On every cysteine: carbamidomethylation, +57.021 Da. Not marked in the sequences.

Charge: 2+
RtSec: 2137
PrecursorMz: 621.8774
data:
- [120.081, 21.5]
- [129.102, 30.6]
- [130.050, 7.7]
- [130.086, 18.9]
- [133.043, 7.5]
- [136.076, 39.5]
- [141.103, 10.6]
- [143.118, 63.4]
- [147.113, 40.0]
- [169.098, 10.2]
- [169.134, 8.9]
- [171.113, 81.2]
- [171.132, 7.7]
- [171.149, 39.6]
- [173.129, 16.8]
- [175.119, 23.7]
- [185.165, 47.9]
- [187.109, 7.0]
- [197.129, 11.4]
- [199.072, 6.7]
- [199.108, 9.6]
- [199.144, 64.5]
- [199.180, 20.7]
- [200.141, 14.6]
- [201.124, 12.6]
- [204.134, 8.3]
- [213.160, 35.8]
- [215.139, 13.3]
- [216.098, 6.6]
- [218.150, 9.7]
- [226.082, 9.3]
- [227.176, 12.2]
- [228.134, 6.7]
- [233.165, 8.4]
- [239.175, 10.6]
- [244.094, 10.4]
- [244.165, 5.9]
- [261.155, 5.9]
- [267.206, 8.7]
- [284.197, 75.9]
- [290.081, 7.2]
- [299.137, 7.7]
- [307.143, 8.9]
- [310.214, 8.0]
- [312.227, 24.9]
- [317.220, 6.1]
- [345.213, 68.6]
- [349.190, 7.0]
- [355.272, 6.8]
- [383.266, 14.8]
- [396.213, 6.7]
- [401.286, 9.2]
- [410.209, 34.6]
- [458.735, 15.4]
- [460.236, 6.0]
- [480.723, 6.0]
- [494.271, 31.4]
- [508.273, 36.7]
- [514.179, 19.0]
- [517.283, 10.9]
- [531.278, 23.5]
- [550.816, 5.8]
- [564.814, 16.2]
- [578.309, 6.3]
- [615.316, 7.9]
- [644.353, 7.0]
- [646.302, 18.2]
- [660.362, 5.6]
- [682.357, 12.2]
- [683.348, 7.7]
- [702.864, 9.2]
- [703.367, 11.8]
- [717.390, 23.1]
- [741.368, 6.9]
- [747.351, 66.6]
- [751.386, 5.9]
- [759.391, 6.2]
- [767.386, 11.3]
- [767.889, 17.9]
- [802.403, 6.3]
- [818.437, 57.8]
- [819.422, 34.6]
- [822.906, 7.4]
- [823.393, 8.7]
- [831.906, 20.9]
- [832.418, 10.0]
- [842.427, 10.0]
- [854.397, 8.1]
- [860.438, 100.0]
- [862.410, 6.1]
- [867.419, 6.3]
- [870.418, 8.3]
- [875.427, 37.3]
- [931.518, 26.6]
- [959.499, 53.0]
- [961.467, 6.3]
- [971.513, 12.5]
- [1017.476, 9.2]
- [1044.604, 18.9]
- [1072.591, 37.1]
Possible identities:
1. VVIITGANTGIGK: 99%
PTMs: none
Precursor mass error: +4.8 ppm
Intensity explained: 19%
Bond coverage: 8 of 12
Measured neutral mass: 1241.740 Da
Order taken from the database: A7-G10
Fragment ions: 129.102: y1-H2O+ | 130.086: y1-NH3+ | 147.113: y1+ | 171.149: a2+ | 187.109: y2-NH3+ | 199.144: b2+ | 204.134: y2+ | 312.227: b3+ | 317.220: y3+ | 660.362: y7+ | 717.390: y8+ | 818.437: y9+ | 931.518: y10+ | 1044.604: y11+

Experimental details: Recorded for this sample: organism: Turritopsis sp; material: early stolon; treatment: mechanical injury. The proteins were cleaved with trypsin. The mass spectrometer used was LTQ Orbitrap, with HCD as the fragmentation method.